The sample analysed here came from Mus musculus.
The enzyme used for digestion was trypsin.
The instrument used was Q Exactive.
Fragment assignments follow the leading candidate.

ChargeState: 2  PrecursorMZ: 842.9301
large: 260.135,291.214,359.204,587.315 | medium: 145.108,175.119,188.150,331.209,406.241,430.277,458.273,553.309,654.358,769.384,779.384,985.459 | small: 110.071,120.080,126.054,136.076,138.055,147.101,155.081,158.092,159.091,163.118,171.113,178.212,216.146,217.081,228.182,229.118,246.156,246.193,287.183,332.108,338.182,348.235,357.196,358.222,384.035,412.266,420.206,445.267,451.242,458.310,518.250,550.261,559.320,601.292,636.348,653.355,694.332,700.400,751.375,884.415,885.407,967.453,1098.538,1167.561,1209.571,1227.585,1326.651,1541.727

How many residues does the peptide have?
It has 12 residues.

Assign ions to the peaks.
291.21: y1 +K(+144.10)
406.24: y2 +D
553.31: y3 +F
654.36: y4 +T
769.38: y5 +D
884.42: y6 +D
985.46: y7 +T
1098.54: y8 +L
1227.59: y9 +E
1326.65: y10 +V
260.14: b1 +(+144.10)-D
359.20: b2 +V
458.27: b3 +V
587.32: b4 +E
700.40: b5 +L
636.35: y4-H2O
751.38: y5-H2O
967.45: y7-H2O
1209.57: y9-H2O
331.21: a2
430.28: a3
559.32: a4
217.08: int. TD
229.12: int. VE
332.11: int. TDD
120.08: F immonium
145.11: cleaved tag

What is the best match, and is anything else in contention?
(+144.10)-DVVELTDDTFDK(+144.10) [0.99]

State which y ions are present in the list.
y1, y2, y3, y4, y5, y6, y7, y8, y9 and y10.

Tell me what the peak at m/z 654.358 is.
m/z 654.358 is identified as y4, representing the last 4 residues (TFDK), charge 1+.